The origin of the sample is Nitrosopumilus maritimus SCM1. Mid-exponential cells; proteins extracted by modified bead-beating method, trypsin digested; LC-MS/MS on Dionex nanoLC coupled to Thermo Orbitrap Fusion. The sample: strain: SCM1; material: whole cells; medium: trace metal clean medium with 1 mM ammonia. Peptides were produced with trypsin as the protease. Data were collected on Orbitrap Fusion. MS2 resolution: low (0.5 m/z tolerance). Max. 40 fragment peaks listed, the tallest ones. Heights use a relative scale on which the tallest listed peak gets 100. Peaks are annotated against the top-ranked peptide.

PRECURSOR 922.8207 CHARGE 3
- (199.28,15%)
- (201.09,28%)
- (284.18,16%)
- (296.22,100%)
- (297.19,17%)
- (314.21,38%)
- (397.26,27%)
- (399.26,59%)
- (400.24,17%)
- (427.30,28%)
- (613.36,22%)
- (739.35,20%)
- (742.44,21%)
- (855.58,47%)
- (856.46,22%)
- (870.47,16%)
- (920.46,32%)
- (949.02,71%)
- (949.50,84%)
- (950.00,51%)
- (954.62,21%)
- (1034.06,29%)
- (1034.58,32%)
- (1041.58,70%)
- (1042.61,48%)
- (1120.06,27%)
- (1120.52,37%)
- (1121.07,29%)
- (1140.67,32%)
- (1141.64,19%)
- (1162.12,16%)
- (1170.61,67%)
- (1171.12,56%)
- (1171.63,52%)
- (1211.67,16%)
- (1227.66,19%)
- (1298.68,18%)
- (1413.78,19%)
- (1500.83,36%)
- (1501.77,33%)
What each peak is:
mz,ion
296.22,b3-H2O
949.02,y18++
1041.58,y9
1170.61,y23++
399.26,y3
1042.61,y9 isotope
855.58,y7
314.21,b3
1120.52,y22++
1500.83,y14
1501.77,y14 isotope
1140.67,y10
920.46,y17++
1034.06,y20++
427.30,b4
201.09,b2
613.36,y5
856.46,y7 isotope
742.44,y6
954.62,y8
739.35,b8-H2O
1141.64,y10 isotope
1413.78,y13
1298.68,y12
400.24,y3 isotope
1211.67,y11
870.47,b9
Suggested sequence: ISLITGDGIGPELSDSAVSVLETIHDK
Conf.: 99%
PTMs: none
Formula: C120H200N30O44
Calculated mass: 2765.4335 Da
Precursor mass error: +2.5 ppm
Explained intensity: 69%
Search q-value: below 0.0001
From protein: Isopropylmalate/isohomocitrate dehydrogenase (Nmar_1069, A9A4I7)
Position in protein: 4-30
Neutral mass: 2765.440 Da
Stretches of unproven order: I1-S2, G6-D7, G8-I9, P11-L13, T23-I24, H25-K27